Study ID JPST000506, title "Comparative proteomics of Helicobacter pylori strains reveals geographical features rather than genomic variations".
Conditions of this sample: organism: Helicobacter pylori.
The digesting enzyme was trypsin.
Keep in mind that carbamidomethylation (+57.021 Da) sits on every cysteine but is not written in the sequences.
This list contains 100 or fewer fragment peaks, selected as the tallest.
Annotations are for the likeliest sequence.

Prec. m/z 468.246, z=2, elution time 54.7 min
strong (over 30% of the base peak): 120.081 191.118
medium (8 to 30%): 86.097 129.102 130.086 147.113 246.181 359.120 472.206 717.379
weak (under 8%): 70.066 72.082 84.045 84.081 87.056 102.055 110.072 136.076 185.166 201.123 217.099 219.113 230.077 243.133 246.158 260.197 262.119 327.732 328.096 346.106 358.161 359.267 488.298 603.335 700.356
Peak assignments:
m/z 147.113: y1 +K
m/z 246.181: y2 +V
m/z 359.267: y3 +L
m/z 603.335: y5 +DE
m/z 717.379: y6 +N
m/z 219.113: b2 +AF
m/z 129.102: y1-H2O
m/z 130.086: y1-NH3
m/z 700.356: y6-NH3
m/z 191.118: a2
m/z 230.077: int ND
m/z 243.133: int EL
m/z 262.119: int FN
m/z 358.161: int DEL
m/z 359.120: int NDE
m/z 472.206: int NDEL
m/z 72.082: imm V
m/z 84.045: imm E-H2O
m/z 84.081: imm K-NH3
m/z 86.097: imm L/I
m/z 87.056: imm N
m/z 102.055: imm E
m/z 120.081: imm F
Likeliest peptide: AFNDELVK (99%)
Mods: none
Cleavages seen: 5 of 7
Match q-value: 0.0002